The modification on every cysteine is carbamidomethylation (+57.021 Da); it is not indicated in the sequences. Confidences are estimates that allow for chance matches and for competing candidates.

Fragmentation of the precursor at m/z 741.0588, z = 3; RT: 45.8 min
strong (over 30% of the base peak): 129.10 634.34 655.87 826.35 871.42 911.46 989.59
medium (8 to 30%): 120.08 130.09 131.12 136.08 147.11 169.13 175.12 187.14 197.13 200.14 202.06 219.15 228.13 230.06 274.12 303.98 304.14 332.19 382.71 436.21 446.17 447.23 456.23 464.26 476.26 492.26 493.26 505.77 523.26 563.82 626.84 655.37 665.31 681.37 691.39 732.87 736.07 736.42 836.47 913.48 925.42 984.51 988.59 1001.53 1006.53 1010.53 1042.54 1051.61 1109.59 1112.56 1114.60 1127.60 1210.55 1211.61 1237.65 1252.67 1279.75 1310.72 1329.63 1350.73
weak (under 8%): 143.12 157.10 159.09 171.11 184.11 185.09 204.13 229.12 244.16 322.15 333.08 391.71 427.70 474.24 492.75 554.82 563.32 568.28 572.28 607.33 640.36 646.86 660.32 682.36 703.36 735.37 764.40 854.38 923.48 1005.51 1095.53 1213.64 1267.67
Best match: RNPEAITEVVQLPNHFSNR
Confidence: 99%
Modifications: none | Error: +6.6 ppm | Intensity explained: 35% | Cleavages seen: 12 of 18 | Species: Homo sapiens | Observed mass: 2220.155 Da | Residues whose order the peaks leave open: R1-A5, P13-N14, S17-N18
Peak labels:
120.08	immonium F
175.12	y1+
322.15	y5-NH3++
382.71	b7-H2O++
391.71	b7++
427.70	y7-NH3++
436.21	y7++
447.23	b8-H2O++
456.23	b8++
492.75	y8++
505.77	b9++
523.26	y4+
568.28	b5+
646.86	y11-H2O++
660.32	y5+
681.37	b6+
735.37	precursor-NH3+++
764.40	b7-H2O+
854.38	y7-NH3+
871.42	y7+
911.46	b8+
923.48	b16++
984.51	y8+
1010.53	b9+
1095.53	y9-NH3+
1109.59	b10+
1112.56	y9+
1211.61	y10+
1237.65	b11+
1310.72	y11+
1350.73	b12+

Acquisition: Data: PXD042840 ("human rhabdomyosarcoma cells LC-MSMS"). The specimen is from Homo sapiens. The sample: run type: blank. Digestion enzyme: trypsin. The measurements used Q Exactive HF as the mass spectrometer and HCD for fragmentation.